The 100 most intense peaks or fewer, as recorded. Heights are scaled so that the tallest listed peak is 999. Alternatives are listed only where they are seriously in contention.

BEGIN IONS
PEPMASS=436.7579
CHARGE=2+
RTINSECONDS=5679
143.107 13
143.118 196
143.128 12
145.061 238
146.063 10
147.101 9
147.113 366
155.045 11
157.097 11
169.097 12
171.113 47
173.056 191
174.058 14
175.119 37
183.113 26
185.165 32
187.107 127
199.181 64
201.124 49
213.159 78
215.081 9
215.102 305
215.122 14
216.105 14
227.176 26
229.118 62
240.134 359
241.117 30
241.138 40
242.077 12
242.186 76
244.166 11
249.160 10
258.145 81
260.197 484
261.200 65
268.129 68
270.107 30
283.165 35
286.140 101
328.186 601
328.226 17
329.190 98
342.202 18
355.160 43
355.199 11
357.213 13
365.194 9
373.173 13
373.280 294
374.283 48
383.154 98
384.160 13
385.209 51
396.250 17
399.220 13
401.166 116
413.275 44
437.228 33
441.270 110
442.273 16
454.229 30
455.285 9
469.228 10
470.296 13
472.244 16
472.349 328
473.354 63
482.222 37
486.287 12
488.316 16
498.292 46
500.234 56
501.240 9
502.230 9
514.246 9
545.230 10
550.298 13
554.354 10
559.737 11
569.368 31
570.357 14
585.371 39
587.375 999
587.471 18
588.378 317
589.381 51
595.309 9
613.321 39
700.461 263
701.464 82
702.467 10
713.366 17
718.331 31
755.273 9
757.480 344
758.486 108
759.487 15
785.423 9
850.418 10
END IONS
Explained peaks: 587.375 y(5), 328.186 int(VDI), 260.197 y(2), 147.113 y(1), 588.378 y(5) isotope, 373.280 y(3), 441.270 int(VDIL), 286.140 b(3), 329.190 int(VDI) isotope, 258.145 a(3), 242.186 y(2)-H2O, 268.129 b(3)-H2O, 261.200 y(2) isotope, 500.234 b(5), 589.381 y(5) 2nd isotope, 385.209 b(4), 374.283 y(3) isotope, 613.321 b(6), 482.222 b(5)-H2O, 569.368 y(5)-H2O, 342.202 int(DIL), 442.273 int(VDIL) isotope, 470.296 y(4)-H2O, 357.213 a(4), 595.309 b(6)-H2O, 501.240 b(5) isotope
Assignment: EGVVDILK
Conf.: secure
Modifications: none; Molecular formula: C39H69N9O13; Cleavages seen: 5 of 7; Organism: Rattus norvegicus; Order not fixed by the main ion series: E1-V3

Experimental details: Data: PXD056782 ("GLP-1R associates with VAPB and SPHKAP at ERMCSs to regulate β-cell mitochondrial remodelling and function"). Source organism: Rattus norvegicus. Sample conditions: material: beta cell line (insulinoma cells); extract: anti-FLAG co-immunoprecipitate, on-bead tryptic digest. Digested with trypsin. Acquisition: HCD on Q Exactive.